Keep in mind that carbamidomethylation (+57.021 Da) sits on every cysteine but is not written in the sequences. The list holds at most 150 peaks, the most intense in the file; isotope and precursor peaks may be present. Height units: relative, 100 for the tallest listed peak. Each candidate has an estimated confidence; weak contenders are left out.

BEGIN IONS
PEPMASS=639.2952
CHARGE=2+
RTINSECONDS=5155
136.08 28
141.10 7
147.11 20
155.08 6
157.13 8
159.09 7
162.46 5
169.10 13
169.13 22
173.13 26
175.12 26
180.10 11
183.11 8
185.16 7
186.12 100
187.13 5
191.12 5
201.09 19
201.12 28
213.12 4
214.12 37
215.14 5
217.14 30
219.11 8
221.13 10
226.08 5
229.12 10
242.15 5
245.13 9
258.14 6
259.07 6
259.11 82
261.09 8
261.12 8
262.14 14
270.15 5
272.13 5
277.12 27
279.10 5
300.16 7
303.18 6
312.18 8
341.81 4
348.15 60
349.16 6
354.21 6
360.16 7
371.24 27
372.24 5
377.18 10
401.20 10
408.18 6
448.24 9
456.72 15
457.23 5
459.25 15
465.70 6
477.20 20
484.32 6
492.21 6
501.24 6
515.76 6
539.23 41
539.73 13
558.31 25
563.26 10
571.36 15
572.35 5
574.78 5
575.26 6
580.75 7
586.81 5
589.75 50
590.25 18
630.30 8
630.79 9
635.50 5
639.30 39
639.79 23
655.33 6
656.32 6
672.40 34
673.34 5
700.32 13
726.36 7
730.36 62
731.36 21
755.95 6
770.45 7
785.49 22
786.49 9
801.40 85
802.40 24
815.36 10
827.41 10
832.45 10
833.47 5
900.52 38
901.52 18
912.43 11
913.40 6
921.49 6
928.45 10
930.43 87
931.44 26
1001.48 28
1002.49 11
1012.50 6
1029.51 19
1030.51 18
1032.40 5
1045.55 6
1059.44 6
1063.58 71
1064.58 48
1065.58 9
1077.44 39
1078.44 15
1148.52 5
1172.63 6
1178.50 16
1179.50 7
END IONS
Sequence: [Acetyl]-SFAEAGDVFHR [99%]
Precursor error: -6.1 ppm | Bonds covered: 10 of 10 | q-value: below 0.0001 | Species: Cricetulus griseus | Observed mass: 1276.576 Da | Order not fixed by the main ion series: none
Fragment annotation: [(175.12, "y1"), (312.18, "y2"), (459.25, "y3"), (558.31, "y4"), (673.34, "y5"), (730.36, "y6"), (801.40, "y7"), (401.20, "y7++"), (930.43, "y8"), (1001.48, "y9"), (501.24, "y9++"), (574.78, "y10++"), (277.12, "b2"), (348.15, "b3"), (477.20, "b4"), (655.33, "y5-H2O"), (656.32, "y5-NH3"), (912.43, "y8-H2O"), (456.72, "y8-H2O++"), (259.11, "b2-H2O"), (630.30, "p-H2O++"), (630.79, "p-NH3++"), (639.30, "p++"), (272.13, "internal-AEA"), (349.16, "b3 isotope"), (731.36, "y6 isotope"), (802.40, "y7 isotope"), (931.44, "y8 isotope")]
Further peaks fit a co-eluting peptide: NVYDLTSIPVR [z=2] - b2 214.12, y3 371.24, b3 377.18, y4 484.32, y5 571.36, y6 672.40, y7 785.49, y8 900.52, y9 1063.58

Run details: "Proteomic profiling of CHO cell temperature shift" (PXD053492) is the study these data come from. Derived from Cricetulus griseus. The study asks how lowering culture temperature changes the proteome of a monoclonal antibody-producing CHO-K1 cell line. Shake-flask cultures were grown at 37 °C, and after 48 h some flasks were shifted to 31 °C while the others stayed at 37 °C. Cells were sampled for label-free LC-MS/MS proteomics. Sample details: strain: CHO-K1 (monoclonal antibody producing); material: cells; medium: SFM-II; treatment: temperature shift to 31 °C. Proteins were digested with trypsin. Spectra were acquired by HCD fragmentation; the instrument was Orbitrap Eclipse.